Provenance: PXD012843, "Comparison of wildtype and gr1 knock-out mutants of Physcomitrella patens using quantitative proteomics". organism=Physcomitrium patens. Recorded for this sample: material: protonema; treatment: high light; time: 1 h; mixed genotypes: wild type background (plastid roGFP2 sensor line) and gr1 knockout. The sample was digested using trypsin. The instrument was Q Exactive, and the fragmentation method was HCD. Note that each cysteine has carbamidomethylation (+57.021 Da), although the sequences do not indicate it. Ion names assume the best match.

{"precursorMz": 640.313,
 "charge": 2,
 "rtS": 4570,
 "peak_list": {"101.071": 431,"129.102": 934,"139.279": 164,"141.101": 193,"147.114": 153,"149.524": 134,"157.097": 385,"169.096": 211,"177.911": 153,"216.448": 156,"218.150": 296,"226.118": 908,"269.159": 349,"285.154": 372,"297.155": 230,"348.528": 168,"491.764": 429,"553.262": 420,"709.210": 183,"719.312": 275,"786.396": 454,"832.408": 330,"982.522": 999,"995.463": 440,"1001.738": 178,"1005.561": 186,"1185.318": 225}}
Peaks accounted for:
  147.114 y_1
  218.150 y_2
  719.312 y_6
  832.408 y_7
  995.463 y_8
  157.097 b_2
  285.154 b_3
  553.262 y_9-H2O++
  129.102 a_2
  101.071 imm(Q)
Leading candidate: GVQYLDQEEAK (prob. 99%)
Modified residues: none
Elemental formula: C55H86N14O21
Share of listed intensity explained: 43%
Bond coverage: 6 of 10
Protein: Rhodanese domain-containing protein (LOC112288082, A0A2K1JYR4)
Taxon: Physcomitrium patens
Observed mass: 1278.611 Da